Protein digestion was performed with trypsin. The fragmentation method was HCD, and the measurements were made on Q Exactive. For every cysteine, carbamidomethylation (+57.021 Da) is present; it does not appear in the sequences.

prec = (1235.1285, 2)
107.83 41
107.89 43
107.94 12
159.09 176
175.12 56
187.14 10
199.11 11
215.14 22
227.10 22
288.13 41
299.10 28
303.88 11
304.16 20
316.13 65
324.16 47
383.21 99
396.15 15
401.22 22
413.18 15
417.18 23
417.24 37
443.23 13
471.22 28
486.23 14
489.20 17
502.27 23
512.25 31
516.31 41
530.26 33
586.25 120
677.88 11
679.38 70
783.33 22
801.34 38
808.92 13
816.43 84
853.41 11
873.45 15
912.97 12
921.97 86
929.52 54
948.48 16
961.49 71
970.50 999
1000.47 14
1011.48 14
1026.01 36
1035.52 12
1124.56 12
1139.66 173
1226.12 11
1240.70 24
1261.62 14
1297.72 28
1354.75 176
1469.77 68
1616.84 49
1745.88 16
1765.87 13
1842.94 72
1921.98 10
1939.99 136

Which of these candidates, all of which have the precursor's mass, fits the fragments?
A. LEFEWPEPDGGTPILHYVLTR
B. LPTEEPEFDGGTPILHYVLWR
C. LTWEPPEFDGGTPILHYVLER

C - LTWEPPEFDGGTPILHYVLER. The number of matched b and y ions is 1 for A, 4 for B and 26 for C.

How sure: confident
Fragment annotation:
175.12	y1
304.16	y2
417.24	y3
516.31	y4
679.38	y5
816.43	y6
929.52	y7
1139.66	y9
1240.70	y10
1297.72	y11
1354.75	y12
677.88	y12^2
1469.77	y13
1616.84	y14
808.92	y14^2
1745.88	y15
873.45	y15^2
1842.94	y16
921.97	y16^2
1939.99	y17
970.50	y17^2
215.14	b2
401.22	b3
530.26	b4
853.41	b7
1000.47	b8
912.97	y16-18^2
1921.98	y17-18
961.49	y17-18^2
1026.01	y18-18^2
383.21	b3-18
512.25	b4-18
187.14	a2
502.27	a4
1226.12	precursor-18^2
199.11	internal TP
227.10	internal EP
288.13	internal TW
316.13	internal WE
324.16	internal EPP
413.18	internal WEP
417.18	internal TWE
471.22	internal PPEF
489.20	internal PEFD
586.25	internal PPEFD
159.09	imm W